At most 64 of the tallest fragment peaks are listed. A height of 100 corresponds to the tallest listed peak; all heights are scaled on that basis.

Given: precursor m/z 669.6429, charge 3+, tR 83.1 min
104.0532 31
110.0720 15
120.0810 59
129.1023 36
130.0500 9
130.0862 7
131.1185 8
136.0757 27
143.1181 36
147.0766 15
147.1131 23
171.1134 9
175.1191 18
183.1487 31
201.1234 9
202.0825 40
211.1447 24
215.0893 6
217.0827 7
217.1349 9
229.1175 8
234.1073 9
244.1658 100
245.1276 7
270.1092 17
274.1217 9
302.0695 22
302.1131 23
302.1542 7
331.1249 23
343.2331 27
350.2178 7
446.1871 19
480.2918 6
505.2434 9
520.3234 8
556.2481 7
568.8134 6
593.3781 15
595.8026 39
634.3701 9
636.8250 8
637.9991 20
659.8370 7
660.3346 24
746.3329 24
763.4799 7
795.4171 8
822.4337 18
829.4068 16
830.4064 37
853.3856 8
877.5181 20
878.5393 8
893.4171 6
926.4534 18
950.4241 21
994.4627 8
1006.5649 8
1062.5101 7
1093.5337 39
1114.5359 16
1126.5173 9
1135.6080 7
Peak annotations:
imm F: 120.0810
a2: 143.1181
imm M: 104.0532
y7: 746.3329
y3-H2O: 331.1249
y9: 950.4241
y4: 446.1871
b9: 926.4534
b11: 1114.5359
imm H: 110.0720
y1: 147.0766
b2: 171.1134
y1-NH3: 130.0500
y2: 234.1073
b8: 795.4171
y16^2+: 853.3856
b3: 302.1542
y2-NH3: 217.0827
y8: 893.4171
Potential peptides:
#1 GLMLATHAMMGFGKDPDSQ	0.99
Modified residues: none; Molecular formula: C85H135N23O27S3; Monoisotopic mass: 2005.9060 Da; Error: +0.4 ppm; Matched intensity: 30%; Protein: Nuclear transport factor 2 (NTF2) family protein (MUK11.15, Q9FMC7); Location: 160-178; Precursor neutral mass: 2005.907 Da

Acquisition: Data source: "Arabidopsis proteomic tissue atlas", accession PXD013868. Sampled organism(s): Arabidopsis thaliana. Conditions of this sample: strain: Columbia-0; genotype: wild type. Proteins were digested with trypsin. MS instrument: Q Exactive HF | fragmentation: HCD.